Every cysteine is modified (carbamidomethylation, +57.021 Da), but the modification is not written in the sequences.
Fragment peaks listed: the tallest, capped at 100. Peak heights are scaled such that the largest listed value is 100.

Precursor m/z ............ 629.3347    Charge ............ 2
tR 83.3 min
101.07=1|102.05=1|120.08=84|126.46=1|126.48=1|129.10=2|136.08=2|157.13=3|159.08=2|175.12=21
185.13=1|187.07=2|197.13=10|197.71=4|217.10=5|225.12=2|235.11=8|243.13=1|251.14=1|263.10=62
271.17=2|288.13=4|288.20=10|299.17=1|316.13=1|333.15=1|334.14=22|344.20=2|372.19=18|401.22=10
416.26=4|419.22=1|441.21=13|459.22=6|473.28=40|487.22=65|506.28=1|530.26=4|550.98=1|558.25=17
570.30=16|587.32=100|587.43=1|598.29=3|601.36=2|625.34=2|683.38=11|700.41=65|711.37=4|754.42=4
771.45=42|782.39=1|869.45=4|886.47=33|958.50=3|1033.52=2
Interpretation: [Gln->pyro-Glu]-QIFDALNGQIR (99%)
Molecular formula: C56H88N16O17
Theoretical neutral mass: 1256.6513 Da
Precursor mass error: +2.8 ppm
Bonds covered: 9 of 10
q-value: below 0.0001
Protein: Nucleoporin (SMACR_06686, A0A8S8ZEC8)
Neutral mass: 1256.655 Da
Fragment matches: 175.12 -> y1, 288.20 -> y2, 416.26 -> y3, 473.28 -> y4, 587.32 -> y5, 700.41 -> y6, 771.45 -> y7, 886.47 -> y8, 225.12 -> b2, 372.19 -> b3, 487.22 -> b4, 558.25 -> b5, 271.17 -> y2-NH3, 570.30 -> y5-NH3, 683.38 -> y6-NH3, 754.42 -> y7-NH3, 869.45 -> y8-NH3, 197.13 -> a2, 344.20 -> a3, 459.22 -> a4, 530.26 -> a5, 157.13 -> int. AL-CO, 159.08 -> int. DA-CO, 185.13 -> int. AL, 187.07 -> int. DA, 235.11 -> int. FD-CO, 263.10 -> int. FD, 299.17 -> int. ALN, 334.14 -> int. FDA, 101.07 -> imm(Q), 120.08 -> imm(F)

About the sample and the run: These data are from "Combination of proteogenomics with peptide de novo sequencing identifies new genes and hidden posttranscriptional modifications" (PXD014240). Taxon: Sordaria macrospora. Recorded for this sample: strain: R19027 (wild type); genotype: wild type; genome: PRJNA391581; material: mycelium; time: 7 days; medium: BMM liquid medium; method: trypsin digestion, pH 8. The digestion used trypsin.